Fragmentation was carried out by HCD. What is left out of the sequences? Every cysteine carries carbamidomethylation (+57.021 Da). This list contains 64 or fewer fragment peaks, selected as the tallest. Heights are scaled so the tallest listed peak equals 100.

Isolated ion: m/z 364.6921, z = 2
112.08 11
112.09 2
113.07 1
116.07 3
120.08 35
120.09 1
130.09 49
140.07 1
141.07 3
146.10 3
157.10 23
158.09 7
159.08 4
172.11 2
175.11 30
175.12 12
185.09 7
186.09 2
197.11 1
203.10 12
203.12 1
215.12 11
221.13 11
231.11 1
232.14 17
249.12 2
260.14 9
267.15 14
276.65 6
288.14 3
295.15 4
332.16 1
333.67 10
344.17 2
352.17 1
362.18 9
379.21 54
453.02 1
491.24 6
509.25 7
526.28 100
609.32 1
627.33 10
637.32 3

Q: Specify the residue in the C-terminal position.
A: Arginine (R).

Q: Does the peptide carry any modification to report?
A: Negative.

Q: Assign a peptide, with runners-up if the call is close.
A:
  TTFFGR, probability 0.99

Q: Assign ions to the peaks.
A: {"y1 +R": 175.12, "y2 +G": 232.14, "y3 +F": 379.21, "y4 +F": 526.28, "y5 +T": 627.33, "b2 +TT": 203.10, "y1-NH3": 158.09, "y2-NH3": 215.12, "y3-NH3": 362.18, "y4-NH3": 509.25, "y5-H2O": 609.32, "b2-H2O": 185.09, "b3-H2O": 332.16, "a2": 175.11, "internal-TF-CO": 221.13, "internal-TF-H2O": 231.11, "internal-TF": 249.12, "internal-FF-CO": 267.15, "internal-FF": 295.15, "internal-FFG": 352.17, "Imm-R-NH3": 112.09, "Imm-F": 120.08}